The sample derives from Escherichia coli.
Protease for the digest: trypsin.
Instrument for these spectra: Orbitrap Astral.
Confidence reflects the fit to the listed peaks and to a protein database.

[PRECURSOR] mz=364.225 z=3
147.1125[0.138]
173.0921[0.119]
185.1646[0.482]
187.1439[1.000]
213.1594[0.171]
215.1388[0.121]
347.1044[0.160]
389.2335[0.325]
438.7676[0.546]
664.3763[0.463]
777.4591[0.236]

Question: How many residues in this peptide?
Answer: A total of 9 residues.

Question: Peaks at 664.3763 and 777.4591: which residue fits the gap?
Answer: The step is 113.0828; leucine or isoleucine (L/I) has residue mass 113.0841 and matches it.

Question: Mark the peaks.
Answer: a2 (187.1439), y7 2+ (438.7676), LV-CO internal (185.1646), y5 (664.3763), y6 2+ (389.2335), y6 (777.4591), LV internal (213.1594), y1 (147.1125), b2 (215.1388)

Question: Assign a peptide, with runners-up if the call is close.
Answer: TLVLYRPTK
Confidence: near certain, 99%
Other possibilities: none

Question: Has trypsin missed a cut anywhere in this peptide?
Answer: Missed cleavages: none.